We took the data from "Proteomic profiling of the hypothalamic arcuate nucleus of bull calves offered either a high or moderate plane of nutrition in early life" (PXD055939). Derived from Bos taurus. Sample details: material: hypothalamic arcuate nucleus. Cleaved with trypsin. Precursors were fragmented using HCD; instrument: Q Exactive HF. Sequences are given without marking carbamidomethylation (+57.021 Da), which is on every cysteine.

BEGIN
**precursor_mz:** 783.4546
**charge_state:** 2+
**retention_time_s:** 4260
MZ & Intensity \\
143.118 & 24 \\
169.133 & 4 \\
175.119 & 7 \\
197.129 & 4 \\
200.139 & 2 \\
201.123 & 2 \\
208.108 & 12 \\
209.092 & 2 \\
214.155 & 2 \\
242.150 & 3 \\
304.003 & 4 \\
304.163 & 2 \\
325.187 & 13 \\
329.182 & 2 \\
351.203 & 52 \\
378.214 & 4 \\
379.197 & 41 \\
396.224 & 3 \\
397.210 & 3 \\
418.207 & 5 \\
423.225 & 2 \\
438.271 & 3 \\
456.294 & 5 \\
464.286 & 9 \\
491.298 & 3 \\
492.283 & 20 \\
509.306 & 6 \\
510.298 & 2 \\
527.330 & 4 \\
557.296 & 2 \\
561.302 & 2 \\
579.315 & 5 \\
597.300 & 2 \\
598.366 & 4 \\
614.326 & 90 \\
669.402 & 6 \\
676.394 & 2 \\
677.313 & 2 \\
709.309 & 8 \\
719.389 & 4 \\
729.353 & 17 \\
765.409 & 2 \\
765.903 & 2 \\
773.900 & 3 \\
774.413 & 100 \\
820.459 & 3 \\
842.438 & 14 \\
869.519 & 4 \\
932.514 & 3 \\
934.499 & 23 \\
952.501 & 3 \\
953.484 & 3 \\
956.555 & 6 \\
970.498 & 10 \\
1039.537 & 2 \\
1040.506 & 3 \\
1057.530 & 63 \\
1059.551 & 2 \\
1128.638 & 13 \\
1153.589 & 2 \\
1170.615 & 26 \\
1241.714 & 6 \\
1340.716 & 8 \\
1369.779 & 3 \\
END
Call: PVQIATSSLAAAPALR
Match confidence: confident
Competing matches: none
Modifications: none
Monoisotopic mass: 1564.8937 Da
Precursor mass error: +0.6 ppm
Matched intensity: 17%
Cleavages seen: 11 of 15
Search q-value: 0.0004
Neutral mass: 1564.895 Da
Order taken from the database: P1-V2, S8-L9, P13-L15
Fragment annotation:
m/z 175.119: y1
m/z 456.294: y4
m/z 527.330: y5
m/z 598.366: y6
m/z 669.402: y7
m/z 869.519: y9
m/z 956.555: y10
m/z 1128.638: y12
m/z 1241.714: y13
m/z 1369.779: y14
m/z 197.129: b2
m/z 325.187: b3
m/z 438.271: b4
m/z 509.306: b5
m/z 510.298: y5-NH3
m/z 676.394: y14-H2O++
m/z 491.298: b5-H2O
m/z 492.283: b5-NH3
m/z 169.133: a2